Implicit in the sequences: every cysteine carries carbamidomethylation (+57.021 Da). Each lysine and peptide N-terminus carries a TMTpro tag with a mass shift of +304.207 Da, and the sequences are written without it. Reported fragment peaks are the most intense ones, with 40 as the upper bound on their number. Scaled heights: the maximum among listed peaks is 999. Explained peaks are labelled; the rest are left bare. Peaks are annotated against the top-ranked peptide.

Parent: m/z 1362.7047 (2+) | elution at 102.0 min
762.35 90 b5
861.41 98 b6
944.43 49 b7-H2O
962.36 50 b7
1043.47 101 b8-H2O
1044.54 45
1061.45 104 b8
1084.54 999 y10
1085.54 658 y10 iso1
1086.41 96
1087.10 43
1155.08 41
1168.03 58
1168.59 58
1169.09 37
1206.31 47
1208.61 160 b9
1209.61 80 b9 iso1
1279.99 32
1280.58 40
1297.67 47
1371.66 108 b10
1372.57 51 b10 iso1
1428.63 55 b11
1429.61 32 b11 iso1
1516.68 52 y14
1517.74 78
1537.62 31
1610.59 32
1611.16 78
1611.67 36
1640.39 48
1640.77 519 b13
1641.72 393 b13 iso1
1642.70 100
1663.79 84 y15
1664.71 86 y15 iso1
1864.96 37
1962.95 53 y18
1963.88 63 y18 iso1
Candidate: EAAADVTVFYGPDPPIITVSSDR, 0.90
Formula: C116[13C]7H191N27[15N]2O40
Precursor error: -1.1 ppm
Cleavages seen: 8 of 22
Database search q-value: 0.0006
From protein: V-set and immunoglobulin domain containing 10 like (VSIG10L, F7DFE6)
Protein positions: 452-474
Species: Macaca mulatta
Order not shown by the fragments: E1-D5, P12-D13, P14-R23

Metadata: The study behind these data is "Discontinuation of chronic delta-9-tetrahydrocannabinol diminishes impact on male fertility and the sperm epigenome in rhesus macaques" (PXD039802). Sample source (organism): Macaca mulatta. Protein cleavage by trypsin. The peptides were measured on Orbitrap Fusion. Expect fragment mass errors of up to 0.5 m/z.